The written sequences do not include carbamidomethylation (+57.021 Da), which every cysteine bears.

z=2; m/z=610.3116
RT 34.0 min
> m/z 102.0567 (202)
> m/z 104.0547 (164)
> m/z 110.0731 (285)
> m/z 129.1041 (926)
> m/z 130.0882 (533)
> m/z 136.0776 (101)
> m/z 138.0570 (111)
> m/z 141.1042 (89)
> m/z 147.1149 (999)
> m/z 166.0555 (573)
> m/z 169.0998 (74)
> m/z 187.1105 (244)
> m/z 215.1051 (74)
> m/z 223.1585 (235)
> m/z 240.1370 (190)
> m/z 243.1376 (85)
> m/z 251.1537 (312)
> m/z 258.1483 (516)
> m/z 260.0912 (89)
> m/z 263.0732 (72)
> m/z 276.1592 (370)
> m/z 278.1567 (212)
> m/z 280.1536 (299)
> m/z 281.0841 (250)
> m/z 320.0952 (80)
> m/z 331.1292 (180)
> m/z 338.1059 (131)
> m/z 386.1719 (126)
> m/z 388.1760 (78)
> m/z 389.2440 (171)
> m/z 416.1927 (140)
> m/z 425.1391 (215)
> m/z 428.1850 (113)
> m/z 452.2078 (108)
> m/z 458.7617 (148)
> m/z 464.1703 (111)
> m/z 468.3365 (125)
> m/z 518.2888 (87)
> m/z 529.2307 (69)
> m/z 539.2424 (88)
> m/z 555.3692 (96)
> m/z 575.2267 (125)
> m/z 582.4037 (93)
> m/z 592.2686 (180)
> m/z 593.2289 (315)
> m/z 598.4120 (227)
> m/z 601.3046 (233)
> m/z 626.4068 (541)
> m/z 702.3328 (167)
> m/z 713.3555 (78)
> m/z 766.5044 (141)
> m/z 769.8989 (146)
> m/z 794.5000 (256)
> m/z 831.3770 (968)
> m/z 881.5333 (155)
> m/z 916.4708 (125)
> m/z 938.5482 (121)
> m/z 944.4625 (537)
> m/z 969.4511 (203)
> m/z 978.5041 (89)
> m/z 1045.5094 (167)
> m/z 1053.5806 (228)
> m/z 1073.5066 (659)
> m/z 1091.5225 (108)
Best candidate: MGDRLEEIEK
How sure: high
Alternatives: n/a
Modifications: none
Formula: C50H86N14O19S
Bond coverage: 5 of 9
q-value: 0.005
Source protein: Septation ring formation regulator EzrA (ezrA, A0A7Z8CXH2)
Protein positions: 389-398
Neutral mass: 1218.609 Da
Labelled peaks: {"E immonium": 102.0567, "M immonium": 104.0547, "y1-H2O": 129.1041, "y1-NH3": 130.0882, "y1": 147.1149, "y2-H2O": 258.1483, "y2": 276.1592, "y3": 389.2440, "b7++": 416.1927, "y7++": 458.7617, "y4": 518.2888, "prec-H2O++": 601.3046, "b6": 702.3328, "b7": 831.3770, "a8": 916.4708, "b8": 944.4625, "a9": 1045.5094, "b9": 1073.5066}

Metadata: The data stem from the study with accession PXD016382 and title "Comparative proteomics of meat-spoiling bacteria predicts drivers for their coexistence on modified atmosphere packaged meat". The protease used was trypsin. Instrument = Q Exactive HF-X; fragmentation = HCD.